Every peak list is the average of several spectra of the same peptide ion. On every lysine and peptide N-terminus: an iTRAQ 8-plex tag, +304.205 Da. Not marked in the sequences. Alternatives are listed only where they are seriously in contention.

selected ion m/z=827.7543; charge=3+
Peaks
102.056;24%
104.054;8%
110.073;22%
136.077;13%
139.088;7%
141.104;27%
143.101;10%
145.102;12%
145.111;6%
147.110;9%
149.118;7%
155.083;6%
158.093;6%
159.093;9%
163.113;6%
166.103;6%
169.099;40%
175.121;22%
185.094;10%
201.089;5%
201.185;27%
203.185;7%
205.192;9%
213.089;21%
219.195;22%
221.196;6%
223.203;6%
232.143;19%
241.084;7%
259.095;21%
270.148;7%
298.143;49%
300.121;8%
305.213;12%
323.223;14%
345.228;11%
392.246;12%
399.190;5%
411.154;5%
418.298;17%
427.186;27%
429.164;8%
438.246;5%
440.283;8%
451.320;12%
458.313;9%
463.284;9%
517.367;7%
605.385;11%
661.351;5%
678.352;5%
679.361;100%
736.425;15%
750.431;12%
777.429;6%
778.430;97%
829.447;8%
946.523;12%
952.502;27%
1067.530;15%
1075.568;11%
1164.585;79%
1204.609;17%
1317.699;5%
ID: SATDVPAEELPDSEMFLLGR
Chance of being right: 99%
Next best: -
Modified residues: only the fixed ones
Chemical formula: C101[13C]7H173N26[15N]O37S
Theoretical neutral mass: 2480.2412 Da
Explained intensity: 72%
Cleavages seen: 16 of 19
Protein match: ECA polysaccharide chain length modulation protein (wzzE, P0AG00)
Location: 242-261
Order not fixed by the main ion series: T3-D4, P6-A7, S13-E14
Fragment annotation: y1 = 175.121, y2 = 232.143, y3 = 345.228, y4 = 458.313, y5 = 605.385, y6 = 736.425, y8 = 952.502, y9 = 1067.530, y10 = 1164.585, b1 = 392.246, b2 = 463.284, b4 = 679.361, b5 = 778.430, b7 = 946.523, b8 = 1075.568, b9 = 1204.609, b10 = 1317.699, y1-NH3 = 158.093, b4-H2O = 661.351, a5 = 750.431, internal PA-CO = 141.104, internal PA = 169.099, internal PD-CO = 185.094, internal AE = 201.089, internal PD = 213.089, internal EE-H2O = 241.084, internal EE = 259.095, internal PAE = 298.143, internal PDS = 300.121, internal PAEE = 427.186, internal PDSE = 429.164, immonium E = 102.056, immonium M = 104.054, cleaved tag = 305.213

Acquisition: The sample was obtained from Escherichia coli. The spectra were recorded with HCD fragmentation.